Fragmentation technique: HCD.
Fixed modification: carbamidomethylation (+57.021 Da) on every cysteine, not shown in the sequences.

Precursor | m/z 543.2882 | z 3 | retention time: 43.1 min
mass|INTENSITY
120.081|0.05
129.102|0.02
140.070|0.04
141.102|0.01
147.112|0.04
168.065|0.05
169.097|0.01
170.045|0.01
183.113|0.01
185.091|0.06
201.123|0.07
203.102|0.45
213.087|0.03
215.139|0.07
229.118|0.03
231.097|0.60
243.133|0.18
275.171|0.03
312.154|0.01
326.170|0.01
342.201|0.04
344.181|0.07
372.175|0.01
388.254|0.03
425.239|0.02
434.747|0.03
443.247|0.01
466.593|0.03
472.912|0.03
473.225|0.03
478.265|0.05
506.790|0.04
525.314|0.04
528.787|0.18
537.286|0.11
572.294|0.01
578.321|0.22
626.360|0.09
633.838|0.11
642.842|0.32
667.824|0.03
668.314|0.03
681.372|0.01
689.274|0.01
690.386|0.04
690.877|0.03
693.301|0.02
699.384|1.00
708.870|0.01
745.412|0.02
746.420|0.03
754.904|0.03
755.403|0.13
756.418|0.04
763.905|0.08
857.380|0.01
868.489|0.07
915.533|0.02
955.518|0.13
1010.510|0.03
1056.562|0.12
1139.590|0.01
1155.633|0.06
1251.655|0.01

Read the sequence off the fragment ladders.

With a charge of 3+, the precursor at m/z 543.2882 amounts to 1626.843 Da as a neutral molecule.

y series (read from the C-terminus; start 19.018, water plus a proton):
y1 147.112: +128.094 = K
y2 275.171: +128.059 = Q
y3 388.254: +113.083 = L/I
y4 525.314: +137.060 = H
y5 626.360: +101.046 = T
y6 755.403: +129.043 = E
y7 868.489: +113.086 = L/I
y8 955.518: +87.029 = S
y9 1056.562: +101.044 = T
y10 1155.633: +99.071 = V
From the end of the y ladder to the whole peptide (MH+): 472.22 = an unassigned stretch

b series, N-terminal end first, starting from the mass of a proton (1.007):
b2 231.097: +230.090 = possibly E + T, or M + V (order not shown)
b3 344.181: +113.084 = L/I
b4 473.225: +129.044 = E
b5 572.294: +99.069 = V

Reading, N- to C-terminus: {230.090}LEVTSLETHLQK (unresolved stretches are given as masses). Read L as L or I.

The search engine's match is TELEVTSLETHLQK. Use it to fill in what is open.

TE accounts for the 230.090 gap (calc. 230.090).
Calculated mass 1626.846 Da; observed 1626.843 Da.

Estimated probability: 99%
Marked peaks: [(129.102, "y(1)-H2O"), (147.112, "y(1)"), (183.113, "int VT-H2O"), (201.123, "int VT"), (203.102, "a(2)"), (213.087, "b(2)-H2O"), (215.139, "int EL-CO"), (229.118, "int EV"), (231.097, "b(2)"), (243.133, "int EL"), (275.171, "y(2)"), (326.170, "b(3)-H2O"), (342.201, "int LEV"), (344.181, "b(3)"), (372.175, "int ELE"), (388.254, "y(3)"), (434.747, "y(7)++"), (443.247, "int LEVT"), (466.593, "y(12)+++"), (473.225, "b(4)"), (478.265, "y(8)++"), (525.314, "y(4)"), (528.787, "y(9)++"), (537.286, "precursor-H2O+++"), (572.294, "b(5)"), (578.321, "y(10)++"), (626.360, "y(5)"), (633.838, "y(11)-H2O++"), (642.842, "y(11)++"), (690.877, "y(12)-NH3++"), (699.384, "y(12)++"), (754.904, "y(13)-H2O++"), (755.403, "y(6)"), (763.905, "y(13)++"), (868.489, "y(7)"), (955.518, "y(8)"), (1056.562, "y(9)"), (1155.633, "y(10)")]